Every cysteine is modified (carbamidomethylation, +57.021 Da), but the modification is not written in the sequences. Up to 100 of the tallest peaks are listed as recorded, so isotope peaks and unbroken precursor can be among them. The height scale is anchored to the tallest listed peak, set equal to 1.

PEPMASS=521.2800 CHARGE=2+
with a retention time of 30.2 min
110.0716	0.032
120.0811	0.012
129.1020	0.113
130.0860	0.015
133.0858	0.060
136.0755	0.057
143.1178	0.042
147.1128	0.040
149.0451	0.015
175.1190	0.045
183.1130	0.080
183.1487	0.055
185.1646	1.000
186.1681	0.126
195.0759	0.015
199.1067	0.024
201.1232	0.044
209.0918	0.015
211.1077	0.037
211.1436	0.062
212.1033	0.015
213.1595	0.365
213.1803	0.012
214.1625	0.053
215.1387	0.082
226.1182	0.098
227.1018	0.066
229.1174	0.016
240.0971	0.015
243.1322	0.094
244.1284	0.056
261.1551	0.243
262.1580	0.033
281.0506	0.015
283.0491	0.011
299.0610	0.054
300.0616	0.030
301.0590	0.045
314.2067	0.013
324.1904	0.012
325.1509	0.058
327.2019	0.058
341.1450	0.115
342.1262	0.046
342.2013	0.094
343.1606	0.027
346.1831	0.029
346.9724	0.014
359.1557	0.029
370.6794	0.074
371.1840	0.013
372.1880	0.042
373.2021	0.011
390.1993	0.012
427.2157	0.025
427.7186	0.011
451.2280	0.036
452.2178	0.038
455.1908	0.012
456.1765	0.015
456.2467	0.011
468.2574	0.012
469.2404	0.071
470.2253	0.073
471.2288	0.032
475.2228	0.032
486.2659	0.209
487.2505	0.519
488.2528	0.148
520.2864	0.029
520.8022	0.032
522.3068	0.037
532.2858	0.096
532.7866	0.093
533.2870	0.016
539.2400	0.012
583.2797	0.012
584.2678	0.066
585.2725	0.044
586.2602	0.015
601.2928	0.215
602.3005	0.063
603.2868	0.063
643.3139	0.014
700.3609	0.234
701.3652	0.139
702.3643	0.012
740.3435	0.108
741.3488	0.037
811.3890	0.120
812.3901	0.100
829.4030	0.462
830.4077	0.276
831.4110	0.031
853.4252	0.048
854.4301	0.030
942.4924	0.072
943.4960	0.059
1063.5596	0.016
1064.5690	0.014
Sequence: VLEVNPQ[Deamidated]NK
Conf.: 70%
Other candidates: VLEVN[Deamidated]PQNK 30%
Too few site-determining ions to place the modification firmly.
From protein: Peptidyl-prolyl cis-trans isomerase FKBP5 (FKBP5, Q13451)
Fragment matches (best match): y1-H2O = 129.1020 | y1-NH3 = 130.0860 | y1 = 147.1128 | a2 = 185.1646 | a2 iso1 = 186.1681 | internal PQ[Deamidated]-CO = 199.1067 | internal EV-CO = 201.1232 | internal EV-H2O = 211.1077 | internal NP = 212.1033 | b2 = 213.1595 | b2 iso1 = 214.1625 | internal LE-CO = 215.1387 | internal PQ[Deamidated] = 227.1018 | internal EV = 229.1174 | internal LE = 243.1322 | y4^2 = 244.1284 | y2 = 261.1551 | y2 iso1 = 262.1580 | a3 = 314.2067 | b3-H2O = 324.1904 | internal EVN-H2O = 325.1509 | internal NPQ[Deamidated] = 341.1450 | b3 = 342.2013 | internal EVN = 343.1606 | y3-H2O = 372.1880 | y3 = 390.1993 | internal NPQ[Deamidated]N = 455.1908 | internal LEVN = 456.2467 | y4-H2O = 469.2404 | y4-NH3 = 470.2253 | y4-NH3 iso1 = 471.2288 | y4 = 487.2505 | y4 iso1 = 488.2528 | y5-NH3 = 584.2678 | y5-NH3 iso1 = 585.2725 | y5 = 601.2928 | y5 iso1 = 602.3005 | y6 = 700.3609 | y6 iso1 = 701.3652 | y6 iso2 = 702.3643 | y7-H2O = 811.3890 | y7-H2O iso1 = 812.3901 | y7 = 829.4030 | y7 iso1 = 830.4077 | y7 iso2 = 831.4110 | y8 = 942.4924 | y8 iso1 = 943.4960

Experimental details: Sample source (organism): Homo sapiens. Protease: trypsin. Which fragmentation method? HCD.